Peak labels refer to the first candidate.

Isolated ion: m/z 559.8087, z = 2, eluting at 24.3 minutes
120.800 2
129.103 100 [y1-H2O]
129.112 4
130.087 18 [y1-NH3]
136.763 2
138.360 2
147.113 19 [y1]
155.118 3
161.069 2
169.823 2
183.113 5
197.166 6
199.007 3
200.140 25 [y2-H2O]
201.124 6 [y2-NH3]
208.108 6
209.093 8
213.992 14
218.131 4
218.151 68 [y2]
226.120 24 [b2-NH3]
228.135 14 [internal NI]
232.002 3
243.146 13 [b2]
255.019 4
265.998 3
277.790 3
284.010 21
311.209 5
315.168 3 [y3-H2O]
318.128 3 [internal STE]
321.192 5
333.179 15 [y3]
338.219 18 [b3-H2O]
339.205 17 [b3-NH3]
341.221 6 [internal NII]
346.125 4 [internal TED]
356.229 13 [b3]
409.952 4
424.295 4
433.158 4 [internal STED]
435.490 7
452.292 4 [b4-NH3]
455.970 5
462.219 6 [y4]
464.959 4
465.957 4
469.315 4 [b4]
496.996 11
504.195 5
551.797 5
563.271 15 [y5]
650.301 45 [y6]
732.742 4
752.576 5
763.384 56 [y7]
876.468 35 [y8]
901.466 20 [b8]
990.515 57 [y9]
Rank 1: KNIISTEDAK, 99%
Modified residues: none
Protein: Splicing factor C9orf78 (C9orf78, Q9NZ63)
Position in protein: 185-194
Taxon: Homo sapiens
Residues whose order the peaks leave open: none

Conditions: The sample was taken from Homo sapiens. The experiment used HCD for fragmentation.